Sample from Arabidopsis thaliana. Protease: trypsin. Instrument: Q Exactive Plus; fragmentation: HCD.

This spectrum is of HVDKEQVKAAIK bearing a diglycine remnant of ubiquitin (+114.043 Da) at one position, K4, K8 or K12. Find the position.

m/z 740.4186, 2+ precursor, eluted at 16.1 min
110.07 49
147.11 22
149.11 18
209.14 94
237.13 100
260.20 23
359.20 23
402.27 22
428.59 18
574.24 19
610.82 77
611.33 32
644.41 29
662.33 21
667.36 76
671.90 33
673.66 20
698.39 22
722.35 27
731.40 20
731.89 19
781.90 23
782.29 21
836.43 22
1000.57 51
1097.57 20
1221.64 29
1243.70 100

Compatible with y5 at 644.41, b7 at 836.43 and y8 at 1000.57: K8. Not compatible: K4. y2 at 260.20, b10++ at 610.82 and b11++ at 667.36 will fit K8 but will not fit K12. K8 carries the modification: HVDKEQVK(+114.04)AAIK.

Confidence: very high, 99%
Annotation: 110.07 (imm. H); 147.11 (y1); 209.14 (a2); 237.13 (b2); 260.20 (y2); 402.27 (y4); 610.82 (b10++); 644.41 (y5); 667.36 (b11++); 671.90 (y11++); 836.43 (b7); 1000.57 (y8); 1243.70 (y10)